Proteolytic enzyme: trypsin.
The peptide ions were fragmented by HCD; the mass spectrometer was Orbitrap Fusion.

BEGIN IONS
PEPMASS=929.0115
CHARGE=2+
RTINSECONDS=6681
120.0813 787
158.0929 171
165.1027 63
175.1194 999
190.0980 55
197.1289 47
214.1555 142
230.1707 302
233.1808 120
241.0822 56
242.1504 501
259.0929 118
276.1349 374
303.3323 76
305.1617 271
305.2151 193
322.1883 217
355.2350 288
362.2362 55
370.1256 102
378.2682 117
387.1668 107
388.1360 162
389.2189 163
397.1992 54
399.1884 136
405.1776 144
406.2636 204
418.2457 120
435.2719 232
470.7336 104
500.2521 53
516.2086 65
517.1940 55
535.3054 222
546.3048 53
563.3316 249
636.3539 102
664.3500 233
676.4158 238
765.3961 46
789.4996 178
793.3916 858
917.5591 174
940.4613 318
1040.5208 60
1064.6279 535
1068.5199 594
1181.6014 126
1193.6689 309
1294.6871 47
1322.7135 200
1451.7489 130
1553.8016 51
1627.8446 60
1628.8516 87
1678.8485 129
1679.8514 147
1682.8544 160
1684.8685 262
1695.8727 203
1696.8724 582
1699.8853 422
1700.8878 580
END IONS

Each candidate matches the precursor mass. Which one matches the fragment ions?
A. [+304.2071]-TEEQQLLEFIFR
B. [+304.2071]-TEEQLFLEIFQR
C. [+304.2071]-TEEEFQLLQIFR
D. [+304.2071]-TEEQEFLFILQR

C, [+304.2071]-TEEEFQLLQIFR. The number of matched b and y ions is 9 for A, 9 for B, 19 for C and 11 for D.

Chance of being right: 0.99
Explained peaks:
y1: 175.1194
y2: 322.1883
y3: 435.2719
y4: 563.3316
y5: 676.4158
y6: 789.4996
y7: 917.5591
y8: 1064.6279
y9: 1193.6689
y10: 1322.7135
y11: 1451.7489
b1: 406.2636
b2: 535.3054
b3: 664.3500
b4: 793.3916
b5: 940.4613
b6: 1068.5199
b7: 1181.6014
b8: 1294.6871
y1-NH3: 158.0929
y2-NH3: 305.1617
y3-NH3: 418.2457
y4-NH3: 546.3048
a1: 378.2682
a3: 636.3539
a4: 765.3961
a6: 1040.5208
QL-CO internal: 214.1555
EE-H2O internal: 241.0822
QL internal: 242.1504
EE internal: 259.0929
FQ internal: 276.1349
QLL internal: 355.2350
EEE-H2O internal: 370.1256
EFQ-H2O internal: 387.1668
EEE internal: 388.1360
FQL internal: 389.2189
EFQ internal: 405.1776
Imm-F: 120.0813
intact tag: 305.2151